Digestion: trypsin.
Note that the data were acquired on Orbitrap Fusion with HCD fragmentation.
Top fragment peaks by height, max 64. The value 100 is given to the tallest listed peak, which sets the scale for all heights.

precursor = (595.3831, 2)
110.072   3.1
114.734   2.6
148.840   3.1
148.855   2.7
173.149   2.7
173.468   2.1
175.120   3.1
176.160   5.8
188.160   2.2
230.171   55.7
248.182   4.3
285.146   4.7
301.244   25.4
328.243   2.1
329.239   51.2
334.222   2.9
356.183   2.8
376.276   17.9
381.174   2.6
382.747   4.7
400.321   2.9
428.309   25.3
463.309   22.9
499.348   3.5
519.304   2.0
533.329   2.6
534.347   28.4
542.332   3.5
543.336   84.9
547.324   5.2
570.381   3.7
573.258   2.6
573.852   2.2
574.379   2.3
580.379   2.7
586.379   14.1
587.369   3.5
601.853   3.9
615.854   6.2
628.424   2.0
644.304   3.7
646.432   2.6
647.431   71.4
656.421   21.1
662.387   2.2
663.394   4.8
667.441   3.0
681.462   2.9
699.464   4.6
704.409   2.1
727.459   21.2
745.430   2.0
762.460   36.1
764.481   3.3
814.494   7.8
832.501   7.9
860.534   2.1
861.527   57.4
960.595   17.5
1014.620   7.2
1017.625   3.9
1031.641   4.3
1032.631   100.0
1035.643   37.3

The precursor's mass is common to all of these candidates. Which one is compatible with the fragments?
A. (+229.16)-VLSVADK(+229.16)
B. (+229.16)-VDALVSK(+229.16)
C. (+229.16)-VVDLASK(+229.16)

(+229.16)-VVDLASK(+229.16) (C). Matched b and y fragment ions: 6 for A, 6 for B and 12 for C.

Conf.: 99%
Fragment annotation: 230.17 cleaved tag | 301.24 a1 | 329.24 b1 | 376.28 y1 | 428.31 b2 | 463.31 y2 | 534.35 y3 | 543.34 b3 | 586.38 prec-H2O 2+ | 628.42 a4 | 647.43 y4 | 656.42 b4 | 699.46 a5 | 727.46 b5 | 745.43 y5-NH3 | 762.46 y5 | 814.49 b6 | 861.53 y6